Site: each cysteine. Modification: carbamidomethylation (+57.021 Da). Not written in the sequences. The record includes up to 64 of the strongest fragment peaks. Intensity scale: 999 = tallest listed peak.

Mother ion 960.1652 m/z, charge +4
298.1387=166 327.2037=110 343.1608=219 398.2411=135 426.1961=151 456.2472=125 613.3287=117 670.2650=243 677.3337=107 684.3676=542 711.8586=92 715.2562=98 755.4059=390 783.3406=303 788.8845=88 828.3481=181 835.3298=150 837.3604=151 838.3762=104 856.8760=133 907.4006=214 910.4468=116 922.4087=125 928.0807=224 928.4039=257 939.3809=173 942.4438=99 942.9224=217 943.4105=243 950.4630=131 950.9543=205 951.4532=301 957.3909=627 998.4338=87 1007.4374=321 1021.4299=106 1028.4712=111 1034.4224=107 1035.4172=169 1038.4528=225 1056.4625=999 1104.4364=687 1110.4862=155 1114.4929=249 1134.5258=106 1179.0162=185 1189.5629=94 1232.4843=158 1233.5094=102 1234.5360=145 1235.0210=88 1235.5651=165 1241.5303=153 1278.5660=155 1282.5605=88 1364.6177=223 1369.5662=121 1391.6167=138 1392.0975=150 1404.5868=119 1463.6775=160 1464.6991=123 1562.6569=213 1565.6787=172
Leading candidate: EGDHEFLEVPEAQEDVEATFPVHQPGN[Deamidated]YSCSYR (0.90)
PTMs: deamidation on N27; Formula: C167H237N43O60S; Monoisotopic mass: 3836.6537 Da; Precursor error: -5.7 ppm; Cleavages seen: 16 of 32; Taxon: Homo sapiens
Ion assignments:
| m/z | ion |
|---|---|
| 298.1387 | internal PEA |
| 426.1961 | internal PEAQ |
| 670.2650 | internal PEAQED |
| 715.2562 | b6 |
| 783.3406 | y13++ |
| 828.3481 | b7 |
| 835.3298 | y6 |
| 856.8760 | y14++ |
| 907.4006 | y15++ |
| 928.0807 | y24+++ |
| 939.3809 | b8-H2O |
| 942.9224 | y16++ |
| 957.3909 | b8 |
| 998.4338 | y17-H2O++ |
| 1007.4374 | y17++ |
| 1028.4712 | a9 |
| 1038.4528 | b9-H2O |
| 1056.4625 | b9 |
| 1104.4364 | y9 |
| 1114.4929 | y19++ |
| 1179.0162 | y20++ |
| 1232.4843 | y10 |
| 1234.5360 | y21-NH3++ |
| 1278.5660 | y22++ |
| 1282.5605 | b11 |
| 1369.5662 | y11 |
| 1391.6167 | y24++ |
| 1565.6787 | y13 |

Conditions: Source species: Homo sapiens. Recorded for this sample: material: lung tissue; clinical group: lung adenocarcinoma tumor; method: nanoLC-MS/MS, Q Exactive Plus, data-dependent, label-free. The peptides result from digestion with trypsin. Fragmentation was done with HCD.